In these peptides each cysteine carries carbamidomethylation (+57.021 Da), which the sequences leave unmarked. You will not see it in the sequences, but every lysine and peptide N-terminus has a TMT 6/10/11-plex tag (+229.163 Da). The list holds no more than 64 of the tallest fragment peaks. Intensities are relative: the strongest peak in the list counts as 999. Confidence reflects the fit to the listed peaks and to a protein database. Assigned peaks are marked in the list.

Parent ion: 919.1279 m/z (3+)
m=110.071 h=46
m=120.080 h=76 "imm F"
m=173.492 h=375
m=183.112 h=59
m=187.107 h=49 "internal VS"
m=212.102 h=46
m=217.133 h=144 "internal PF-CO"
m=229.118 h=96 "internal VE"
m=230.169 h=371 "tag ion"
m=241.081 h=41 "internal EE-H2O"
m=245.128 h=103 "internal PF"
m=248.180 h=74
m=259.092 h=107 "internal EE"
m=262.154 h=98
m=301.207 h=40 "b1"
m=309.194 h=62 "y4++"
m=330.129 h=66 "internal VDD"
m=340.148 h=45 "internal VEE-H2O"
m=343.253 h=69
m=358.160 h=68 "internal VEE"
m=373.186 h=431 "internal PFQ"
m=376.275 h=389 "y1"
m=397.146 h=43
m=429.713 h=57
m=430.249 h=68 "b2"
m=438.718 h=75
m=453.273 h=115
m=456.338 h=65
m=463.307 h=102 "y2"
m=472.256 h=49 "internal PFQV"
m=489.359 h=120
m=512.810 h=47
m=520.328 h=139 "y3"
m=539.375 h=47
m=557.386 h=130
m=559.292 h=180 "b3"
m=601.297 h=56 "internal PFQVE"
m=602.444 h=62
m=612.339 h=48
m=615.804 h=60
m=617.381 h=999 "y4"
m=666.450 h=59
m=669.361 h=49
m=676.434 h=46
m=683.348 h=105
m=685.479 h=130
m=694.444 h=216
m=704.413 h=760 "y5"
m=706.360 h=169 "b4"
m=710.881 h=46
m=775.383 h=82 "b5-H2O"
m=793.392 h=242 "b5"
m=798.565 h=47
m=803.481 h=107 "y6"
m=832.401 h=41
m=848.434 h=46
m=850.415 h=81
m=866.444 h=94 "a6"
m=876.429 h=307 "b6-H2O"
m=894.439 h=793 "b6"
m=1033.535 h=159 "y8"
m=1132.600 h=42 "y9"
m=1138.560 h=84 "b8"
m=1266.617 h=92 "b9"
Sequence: AEEFSTPFQVEEVDDVSPGSK
Posterior probability: 0.99
Modified residues: only the fixed ones; Matched intensity: 73%; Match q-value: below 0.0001; Observed mass: 2754.362 Da

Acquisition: Source organism: Sus scrofa domesticus. Myocardial proteins were digested with trypsin on 30K filters and labelled with TMT10plex. Peptides were separated on a 50 cm C18 nano-column with a 300 min gradient and analysed on an Orbitrap Fusion by DDA with HCD fragmentation. Recorded for this sample: strain: Large White; material: myocardial tissue. Peptides were produced with trypsin as the protease. Fragmentation: HCD; instrument: Orbitrap Fusion.